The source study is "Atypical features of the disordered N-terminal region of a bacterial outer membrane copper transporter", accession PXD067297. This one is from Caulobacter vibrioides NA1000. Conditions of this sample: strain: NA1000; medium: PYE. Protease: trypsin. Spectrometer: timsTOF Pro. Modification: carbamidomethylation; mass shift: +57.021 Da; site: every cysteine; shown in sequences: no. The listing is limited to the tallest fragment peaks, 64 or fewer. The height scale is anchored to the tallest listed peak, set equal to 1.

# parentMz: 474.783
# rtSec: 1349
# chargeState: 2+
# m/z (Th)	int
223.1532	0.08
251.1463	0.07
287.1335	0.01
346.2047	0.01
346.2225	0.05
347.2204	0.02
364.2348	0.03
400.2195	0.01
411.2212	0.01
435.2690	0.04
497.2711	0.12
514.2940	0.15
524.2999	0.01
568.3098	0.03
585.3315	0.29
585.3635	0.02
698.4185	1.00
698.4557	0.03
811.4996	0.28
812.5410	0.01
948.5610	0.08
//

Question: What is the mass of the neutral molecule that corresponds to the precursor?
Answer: 947.551 Da. Working: subtract the proton mass 1.00728 from the m/z, then multiply by 2.

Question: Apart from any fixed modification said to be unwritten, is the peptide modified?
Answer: No modification to report.

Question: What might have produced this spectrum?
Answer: HIIAPIER [99%]

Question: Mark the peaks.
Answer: 223.1532 (a2) | 251.1463 (b2) | 287.1335 (y2-17) | 346.2225 (b3-18) | 364.2348 (b3) | 400.2195 (y3-17) | 411.2212 (internal APIE) | 435.2690 (b4) | 497.2711 (y4-17) | 514.2940 (y4) | 568.3098 (y5-17) | 585.3315 (y5) | 698.4185 (y6) | 811.4996 (y7) | 948.5610 (precursor)

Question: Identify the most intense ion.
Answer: m/z 698.4185 is assigned as y6, that is, the last 6 residues (IAPIER), charge 1+.

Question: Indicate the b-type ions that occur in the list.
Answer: b2, b3 and b4.

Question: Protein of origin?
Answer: Histidinol-phosphate aminotransferase 1 (hisC1, Q9A671), residues 233 to 240.